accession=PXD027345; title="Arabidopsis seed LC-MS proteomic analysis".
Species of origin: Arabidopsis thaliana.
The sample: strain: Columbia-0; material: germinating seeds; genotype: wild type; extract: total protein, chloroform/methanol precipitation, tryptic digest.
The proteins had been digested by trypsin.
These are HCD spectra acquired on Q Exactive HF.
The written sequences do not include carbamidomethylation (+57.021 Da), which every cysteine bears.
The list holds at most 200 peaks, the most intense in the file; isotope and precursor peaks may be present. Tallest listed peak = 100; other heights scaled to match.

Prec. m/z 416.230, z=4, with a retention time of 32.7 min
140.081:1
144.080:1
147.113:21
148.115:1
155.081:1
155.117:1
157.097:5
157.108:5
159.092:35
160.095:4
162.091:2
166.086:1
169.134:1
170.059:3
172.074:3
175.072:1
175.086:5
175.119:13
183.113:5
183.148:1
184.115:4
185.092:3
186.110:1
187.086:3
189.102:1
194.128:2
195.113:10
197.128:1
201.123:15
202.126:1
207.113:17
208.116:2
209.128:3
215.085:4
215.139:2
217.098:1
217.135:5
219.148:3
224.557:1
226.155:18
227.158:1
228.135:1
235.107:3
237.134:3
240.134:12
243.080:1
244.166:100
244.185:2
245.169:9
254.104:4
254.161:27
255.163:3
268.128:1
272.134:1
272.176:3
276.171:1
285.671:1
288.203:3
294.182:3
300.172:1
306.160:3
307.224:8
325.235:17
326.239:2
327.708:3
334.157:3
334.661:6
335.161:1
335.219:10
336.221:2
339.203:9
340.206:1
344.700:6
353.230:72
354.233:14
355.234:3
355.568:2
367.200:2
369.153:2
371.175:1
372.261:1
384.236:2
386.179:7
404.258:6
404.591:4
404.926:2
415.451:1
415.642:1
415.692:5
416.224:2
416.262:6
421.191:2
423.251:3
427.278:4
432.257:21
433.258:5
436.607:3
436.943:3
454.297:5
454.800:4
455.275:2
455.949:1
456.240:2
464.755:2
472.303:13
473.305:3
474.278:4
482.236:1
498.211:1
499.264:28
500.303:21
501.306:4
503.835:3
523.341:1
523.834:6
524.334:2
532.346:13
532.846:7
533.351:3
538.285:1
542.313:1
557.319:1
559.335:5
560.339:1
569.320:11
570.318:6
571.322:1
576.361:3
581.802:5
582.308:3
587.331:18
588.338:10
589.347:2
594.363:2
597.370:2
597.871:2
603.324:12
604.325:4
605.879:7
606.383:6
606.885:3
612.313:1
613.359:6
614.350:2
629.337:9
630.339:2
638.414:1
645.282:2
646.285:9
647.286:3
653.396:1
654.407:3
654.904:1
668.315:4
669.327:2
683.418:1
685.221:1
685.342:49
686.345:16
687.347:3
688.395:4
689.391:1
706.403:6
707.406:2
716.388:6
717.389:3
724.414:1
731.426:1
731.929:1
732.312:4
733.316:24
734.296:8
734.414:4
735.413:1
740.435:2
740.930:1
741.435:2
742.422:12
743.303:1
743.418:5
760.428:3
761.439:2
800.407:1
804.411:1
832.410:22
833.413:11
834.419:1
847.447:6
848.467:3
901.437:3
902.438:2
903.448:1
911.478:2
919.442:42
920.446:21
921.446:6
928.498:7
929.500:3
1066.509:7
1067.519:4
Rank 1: RPVFSFWLNRDPK, 99%
Mods: none
Molecular formula: C79H116N22O18
Calculated mass: 1660.8838 Da
Bond coverage: 9 of 12
Precursor neutral mass: 1660.891 Da
Fragment assignments:
ion	m/z
y1	147.113
y1 isotope	148.115
immonium W	159.092
immonium W isotope	160.095
internal-PV-CO	169.134
internal-PV	197.128
internal-FS-CO	207.113
internal-FS-CO isotope	208.116
internal-FS-H2O	217.098
y2-H2O	226.155
y2-H2O isotope	227.158
internal-LN	228.135
internal-FS	235.107
b2-NH3	237.134
y2	244.166
y2 isotope	245.169
b2	254.161
b2 isotope	255.163
internal-RD	272.134
internal-WL-CO	272.176
internal-WL	300.172
internal-FW-CO	306.160
a3	325.235
a3 isotope	326.239
internal-FW	334.157
internal-FW isotope	335.161
b3-H2O	335.219
b3-H2O isotope	336.221
b3	353.230
b3 isotope	354.233
b3 2nd isotope	355.234
internal-LNR	384.236
internal-NRD	386.179
y7-NH3++	456.240
y7++	464.755
a4	472.303
a4 isotope	473.305
internal-LNRD	499.264
b4	500.303
b4 isotope	501.306
y8++	538.285
a5	559.335
a5 isotope	560.339
b5-H2O	569.320
internal-WLNR	570.318
internal-WLNR isotope	571.322
y9++	581.802
y9++ isotope	582.308
b5	587.331
b5 isotope	588.338
b5 2nd isotope	589.347
y5-NH3	612.313
y5	629.337
y5 isotope	630.339
b6-H2O	716.388
b6-H2O isotope	717.389
y6-H2O	724.414
y6	742.422
y7-NH3	911.478
y7	928.498
y7 isotope	929.500